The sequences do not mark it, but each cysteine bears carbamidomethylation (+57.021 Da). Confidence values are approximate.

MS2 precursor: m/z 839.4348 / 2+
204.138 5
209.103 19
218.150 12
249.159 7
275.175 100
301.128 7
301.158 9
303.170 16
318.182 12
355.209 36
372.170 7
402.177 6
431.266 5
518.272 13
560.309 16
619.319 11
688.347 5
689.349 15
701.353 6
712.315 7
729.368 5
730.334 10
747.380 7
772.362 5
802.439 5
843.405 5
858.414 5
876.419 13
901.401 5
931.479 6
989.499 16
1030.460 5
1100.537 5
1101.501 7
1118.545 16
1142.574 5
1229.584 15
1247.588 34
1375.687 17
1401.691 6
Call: (+26)-LYKEELEQTYHAK
P(correct): 0.85
Calculated mass: 1676.8410 Da
Mass error: +8.4 ppm
Intensity explained: 82%
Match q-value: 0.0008
Species: Homo sapiens
Order not fixed by the main ion series: L1-Y2, A12-K13
Ions assigned:
218.150 → y2
355.209 → y3
518.272 → y4
619.319 → y5
747.380 → y6
876.419 → y7
989.499 → y8
1118.545 → y9
1247.588 → y10
1375.687 → y11
688.347 → y11++
303.170 → b2
431.266 → b3
560.309 → b4
689.349 → b5
802.439 → b6
931.479 → b7
729.368 → y6-H2O
858.414 → y7-H2O
1100.537 → y9-H2O
1229.584 → y10-H2O
1142.574 → b9-H2O
275.175 → a2
209.103 → int HA
301.128 → int YH
372.170 → int YHA
402.177 → int TYH

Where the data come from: Protease: trypsin. MS2 spectra: HCD, acquired on Q Exactive.